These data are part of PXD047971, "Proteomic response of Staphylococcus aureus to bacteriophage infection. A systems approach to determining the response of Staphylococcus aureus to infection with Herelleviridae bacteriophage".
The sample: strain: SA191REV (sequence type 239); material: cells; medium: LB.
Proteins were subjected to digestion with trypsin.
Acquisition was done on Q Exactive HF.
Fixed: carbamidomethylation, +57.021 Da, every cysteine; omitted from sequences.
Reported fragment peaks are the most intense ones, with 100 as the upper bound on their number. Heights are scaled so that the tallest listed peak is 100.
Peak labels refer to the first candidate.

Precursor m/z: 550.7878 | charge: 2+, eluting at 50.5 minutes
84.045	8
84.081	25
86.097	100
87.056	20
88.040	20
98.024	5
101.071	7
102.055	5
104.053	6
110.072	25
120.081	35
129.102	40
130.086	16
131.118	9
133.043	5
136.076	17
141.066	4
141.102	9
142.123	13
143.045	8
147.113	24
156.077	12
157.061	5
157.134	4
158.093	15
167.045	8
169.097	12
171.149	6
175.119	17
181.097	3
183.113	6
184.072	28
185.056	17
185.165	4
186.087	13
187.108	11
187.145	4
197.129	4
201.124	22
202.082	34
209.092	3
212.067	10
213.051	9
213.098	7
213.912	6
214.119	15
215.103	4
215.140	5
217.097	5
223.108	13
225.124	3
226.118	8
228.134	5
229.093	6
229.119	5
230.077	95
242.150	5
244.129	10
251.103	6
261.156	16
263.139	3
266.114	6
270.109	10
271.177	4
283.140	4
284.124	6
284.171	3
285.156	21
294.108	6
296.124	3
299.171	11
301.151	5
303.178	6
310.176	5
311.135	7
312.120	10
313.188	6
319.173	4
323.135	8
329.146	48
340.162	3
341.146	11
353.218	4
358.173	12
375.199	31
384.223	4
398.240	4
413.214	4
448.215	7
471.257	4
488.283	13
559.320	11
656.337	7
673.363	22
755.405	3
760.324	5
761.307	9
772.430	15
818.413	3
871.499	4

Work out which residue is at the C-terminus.
Lysine, i.e. K.

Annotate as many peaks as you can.
86.097 immonium L/I, 230.077 b2, 329.146 b3, 129.102 y1-H2O, 202.082 a2, 375.199 y3, 84.081 immonium K-NH3, 147.113 y1, 673.363 y6, 285.156 int VNA, 88.040 immonium D, 87.056 a1, 261.156 y2, 130.086 y1-NH3, 158.093 int NA-CO, 214.119 int VN, 772.430 y7, 488.283 y4, 186.087 int NA, 358.173 y3-NH3, 299.171 int NAL, 559.320 y5, 187.108 int DV-CO, 312.120 b3-NH3, 212.067 b2-H2O, 244.129 y2-NH3, 213.051 b2-NH3, 311.135 b3-H2O, 656.337 y6-NH3, 229.093 int NN, 313.188 int VVN, 301.151 a3, 228.134 int LN, 215.103 int DV, 413.214 int NALN, 398.240 int VNAL, 384.223 int VVNA, 871.499 y8, 471.257 y4-NH3, 755.405 y7-NH3

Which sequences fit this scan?
NDVVNALNNK [confident, 99%]